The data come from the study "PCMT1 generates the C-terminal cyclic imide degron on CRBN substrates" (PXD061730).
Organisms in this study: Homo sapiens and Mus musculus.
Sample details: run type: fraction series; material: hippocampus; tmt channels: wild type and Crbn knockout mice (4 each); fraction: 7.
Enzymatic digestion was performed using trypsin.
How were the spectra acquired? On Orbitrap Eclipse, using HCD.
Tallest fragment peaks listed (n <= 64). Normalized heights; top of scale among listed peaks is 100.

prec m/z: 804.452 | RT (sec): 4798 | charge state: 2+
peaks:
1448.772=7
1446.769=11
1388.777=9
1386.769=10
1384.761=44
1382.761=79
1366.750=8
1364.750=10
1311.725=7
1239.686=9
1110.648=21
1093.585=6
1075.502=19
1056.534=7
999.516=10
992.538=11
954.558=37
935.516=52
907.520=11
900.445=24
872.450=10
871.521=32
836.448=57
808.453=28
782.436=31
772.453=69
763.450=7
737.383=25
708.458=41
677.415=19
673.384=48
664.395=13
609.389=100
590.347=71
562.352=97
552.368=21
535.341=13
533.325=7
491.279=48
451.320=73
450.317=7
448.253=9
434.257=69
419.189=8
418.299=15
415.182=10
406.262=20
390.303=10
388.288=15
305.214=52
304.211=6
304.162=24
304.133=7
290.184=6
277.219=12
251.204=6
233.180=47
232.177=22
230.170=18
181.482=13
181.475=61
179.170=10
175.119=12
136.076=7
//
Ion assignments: 451.32 y1 +K(+304.21), 552.37 y2 +T, 609.39 y3 +G, 708.46 y4 +V, 871.52 y5 +Y, 434.26 b1 +(+304.21)-E, 491.28 b2 +G, 590.35 b3 +V, 737.38 b4 +M(+15.99), 900.45 b5 +Y, 999.52 b6 +V, 1056.53 b7 +G, 535.34 y2-NH3, 954.56 y6-CH4SO, 1110.65 y8-CH4SO, 673.38 b4-CH4SO, 836.45 b5-CH4SO, 935.52 b6-CH4SO, 992.54 b7-CH4SO, 1093.59 b8-CH4SO, 406.26 a1, 562.35 a3, 872.45 a5, 772.45 p-CH4SO^2, 304.13 int GVM(+15.99), 136.08 Y immonium, 305.21 whole tag
Rank 1: (+304.21)-EGVM(+15.99)YVGTK(+304.21)
Probability: 0.99
Theoretical neutral mass: 1606.8886 Da | Explained intensity: 62% | Cleavages seen: 8 of 8 | Source protein: Gamma-synuclein (Sncg, Q9Z0F7) | Taxon: Mus musculus